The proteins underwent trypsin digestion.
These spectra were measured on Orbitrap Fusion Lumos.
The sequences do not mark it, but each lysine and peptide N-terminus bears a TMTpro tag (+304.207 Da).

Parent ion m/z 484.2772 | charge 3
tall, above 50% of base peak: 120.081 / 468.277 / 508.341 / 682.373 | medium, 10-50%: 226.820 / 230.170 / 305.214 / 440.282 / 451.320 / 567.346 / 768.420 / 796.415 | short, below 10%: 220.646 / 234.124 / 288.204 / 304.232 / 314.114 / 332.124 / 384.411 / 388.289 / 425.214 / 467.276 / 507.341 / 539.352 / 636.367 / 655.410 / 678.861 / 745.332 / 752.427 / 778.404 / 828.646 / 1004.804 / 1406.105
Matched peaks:
| m/z | ion |
|---|---|
| 451.320 | y1 +K |
| 508.341 | y2 +G |
| 655.410 | y3 +F |
| 468.277 | b1 +Y |
| 567.346 | b2 +V |
| 682.373 | b3 +D |
| 796.415 | b4 +N |
| 752.427 | y4-NH3 |
| 778.404 | b4-H2O |
| 440.282 | a1 |
| 539.352 | a2 |
| 768.420 | a4 |
| 120.081 | immonium F |
| 305.214 | cleaved tag |
Possible sequences: {"YVDNFGK": "99%"}
Molecular formula: C55[13C]14H105N11[15N]4O18
Mass error: -1.1 ppm
Matched intensity: 83%
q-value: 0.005
Observed mass: 1449.810 Da
Order not shown by the fragments: none